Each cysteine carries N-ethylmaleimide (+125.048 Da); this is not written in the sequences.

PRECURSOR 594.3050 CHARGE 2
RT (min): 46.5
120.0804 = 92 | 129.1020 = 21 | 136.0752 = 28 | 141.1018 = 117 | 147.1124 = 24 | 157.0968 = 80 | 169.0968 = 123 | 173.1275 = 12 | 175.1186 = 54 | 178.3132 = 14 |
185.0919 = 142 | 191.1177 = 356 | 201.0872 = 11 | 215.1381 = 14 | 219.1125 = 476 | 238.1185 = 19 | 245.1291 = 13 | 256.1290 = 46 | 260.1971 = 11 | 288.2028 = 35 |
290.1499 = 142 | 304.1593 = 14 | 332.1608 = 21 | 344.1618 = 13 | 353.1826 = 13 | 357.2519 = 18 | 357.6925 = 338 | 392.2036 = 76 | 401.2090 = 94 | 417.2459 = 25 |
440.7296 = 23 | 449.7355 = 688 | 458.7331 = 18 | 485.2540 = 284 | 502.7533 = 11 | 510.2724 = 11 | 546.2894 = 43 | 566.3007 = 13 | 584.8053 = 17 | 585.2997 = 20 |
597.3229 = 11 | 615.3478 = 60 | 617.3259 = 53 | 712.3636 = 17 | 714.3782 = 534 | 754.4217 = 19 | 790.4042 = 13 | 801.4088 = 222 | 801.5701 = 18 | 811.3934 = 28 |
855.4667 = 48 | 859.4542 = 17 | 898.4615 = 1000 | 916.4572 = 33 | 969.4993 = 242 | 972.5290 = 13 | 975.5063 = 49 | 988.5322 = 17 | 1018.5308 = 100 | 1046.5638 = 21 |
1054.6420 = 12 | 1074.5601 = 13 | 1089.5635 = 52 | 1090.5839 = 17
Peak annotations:
175.12	y1
304.16	y2
417.25	y3
546.29	y4
617.33	y5
714.38	y6
357.69	y6^2
801.41	y7
401.21	y7^2
898.46	y8
449.74	y8^2
969.50	y9
485.25	y9^2
219.11	b2
290.15	b3
392.20	y7-H2O^2
440.73	y8-H2O^2
191.12	a2
585.30	p-H2O^2
141.10	internal AP-CO
157.10	internal PS-CO
169.10	internal AP
185.09	internal PS
201.09	internal AE
238.12	internal APS-H2O
256.13	internal APS
353.18	internal APSP
120.08	immonium F
Ranked matches:
1. AFAPSPAEIER 99%
Mods: none
Chemical formula: C53H82N14O17
Mass error: -2.3 ppm
Matched intensity: 86%
Bond coverage: 9 of 10
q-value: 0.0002
Precursor neutral mass: 1186.595 Da
Order not shown by the fragments: A1-F2

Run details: The study covers Yarrowia lipolytica and Rhodotorula toruloides. Experimental condition: strain: IFO0880; material: cells; method: label-free data-dependent acquisition, Orbitrap Fusion Lumos. Proteins were cut into peptides with trypsin. Note that fragmentation was by HCD.